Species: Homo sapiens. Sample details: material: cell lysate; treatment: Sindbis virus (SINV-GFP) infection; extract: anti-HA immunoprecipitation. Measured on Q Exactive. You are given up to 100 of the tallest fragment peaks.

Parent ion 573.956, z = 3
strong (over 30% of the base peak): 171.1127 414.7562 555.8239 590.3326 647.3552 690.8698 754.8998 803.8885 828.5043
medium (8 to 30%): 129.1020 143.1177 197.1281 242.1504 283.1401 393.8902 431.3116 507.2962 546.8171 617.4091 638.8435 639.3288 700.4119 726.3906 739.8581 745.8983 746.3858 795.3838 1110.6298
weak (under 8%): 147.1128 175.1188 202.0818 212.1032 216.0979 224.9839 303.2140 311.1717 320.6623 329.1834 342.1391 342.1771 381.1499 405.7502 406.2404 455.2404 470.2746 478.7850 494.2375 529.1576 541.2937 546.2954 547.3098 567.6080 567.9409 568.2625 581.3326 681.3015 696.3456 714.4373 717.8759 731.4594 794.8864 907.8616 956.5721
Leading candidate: LGASNS(ph)PGQPNSVKRK [near certain]
Calculated monoisotopic mass: 1718.8465 Da
Bond coverage: 14 of 15
Observed mass: 1718.846 Da
Peak identities:
- y7, 828.5043
- y15-98^2+, 754.8998
- y10^2+, 555.8239
- b2, 171.1127
- y7^2+, 414.7562
- y15^2+, 803.8885
- y12-98^2+, 647.3552
- y13-98^2+, 690.8698
- y11-98^2+, 590.3326
- y10, 1110.6298
- y14-98^2+, 726.3906
- y1-18, 129.1020
- y13^2+, 739.8581
- internal PGQ, 283.1401
- y5, 617.4091
- a2, 143.1177
- y15-17^2+, 795.3838
- y3, 431.3116
- y9^2+, 507.2962
- y11^2+, 639.3288
- b3, 242.1504
- y10-18^2+, 546.8171
- y8-17^2+, 470.2746
- y15-18^2+, 794.8864
- internal SN, 202.0818
- y6, 731.4594
- y2, 303.2140
- b4-18, 311.1717
- y7-18^2+, 405.7502
- y10-17^2+, 547.3098
- internal GAS, 216.0979
- y8^2+, 478.7850
- y1, 147.1128
- parent-98^3+, 541.2937
- b4, 329.1834
- y12^2+, 696.3456
- internal PN, 212.1032
- y8, 956.5721
- y7-17^2+, 406.2404
- internal PGQPN, 494.2375